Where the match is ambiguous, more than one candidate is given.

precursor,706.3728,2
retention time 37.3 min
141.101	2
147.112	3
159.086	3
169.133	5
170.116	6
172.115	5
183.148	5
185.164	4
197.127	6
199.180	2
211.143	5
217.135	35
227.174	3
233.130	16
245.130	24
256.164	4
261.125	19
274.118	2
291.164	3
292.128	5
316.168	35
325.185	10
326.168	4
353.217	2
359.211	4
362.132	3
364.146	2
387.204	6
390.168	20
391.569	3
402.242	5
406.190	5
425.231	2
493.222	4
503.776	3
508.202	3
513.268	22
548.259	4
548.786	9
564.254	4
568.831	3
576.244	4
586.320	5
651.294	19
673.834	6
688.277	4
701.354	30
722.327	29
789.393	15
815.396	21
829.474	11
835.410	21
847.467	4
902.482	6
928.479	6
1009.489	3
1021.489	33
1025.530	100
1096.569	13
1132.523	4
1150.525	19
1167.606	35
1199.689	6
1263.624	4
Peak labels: 402.242 -> y3 +INR, 701.354 -> y6 +PSD, 815.396 -> y7 +N, 928.479 -> y8 +I, 1025.530 -> y9 +P, 513.268 -> y9^2, 1096.569 -> y10 +A, 548.786 -> y10^2, 1167.606 -> y11 +A, 245.130 -> b2 +MI, 316.168 -> b3 +A, 387.204 -> b4 +A, 217.135 -> a2, 359.211 -> a4, 183.148 -> internal-PI-28, 211.143 -> internal-PI, 256.164 -> internal-IAA, 325.185 -> internal-PIN, 353.217 -> internal-IAAP
Proposed peptides:
* MIAAPINPSDINR, secure, 99%
Modifications: none
Molecular formula: C60H102N18O19S
Theoretical neutral mass: 1410.7289 Da
Precursor mass error: +1.5 ppm
Matched intensity: 52%
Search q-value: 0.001
Neutral mass: 1410.731 Da
Order not fixed by the main ion series: M1-I2, P8-D10, I11-R13
Likely also present: M[Oxidation]LEWLASASDGSK (2+, m/z 705.83): 147.112 -> y1, 261.125 -> b2, 291.164 -> y3, 390.168 -> b3, 406.190 -> y4, 493.222 -> y5, 576.244 -> b4, 651.294 -> y7, 722.327 -> y8, 835.410 -> y9, 1021.489 -> y10, 1150.525 -> y11

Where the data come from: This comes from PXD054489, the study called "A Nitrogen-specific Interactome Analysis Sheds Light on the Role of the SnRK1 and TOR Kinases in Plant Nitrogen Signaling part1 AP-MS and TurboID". Taxonomy: Arabidopsis thaliana. The study maps nitrogen-dependent interactomes of the SnRK1 and TOR kinase complexes in Arabidopsis PSB-D cell suspension cultures. Bait fusions were analysed by GSrhino affinity purification or TurboID proximity labeling, in triplicate, under 48 h nitrogen starvation or after 1 mM KNO3 repletion (15 min or 1 h), with wild-type or GFP-TurboID negative controls. Experimental condition: strain: PSB-D cell culture; material: cell suspension culture cells. Proteolysis: trypsin. Instrument of acquisition: Q Exactive.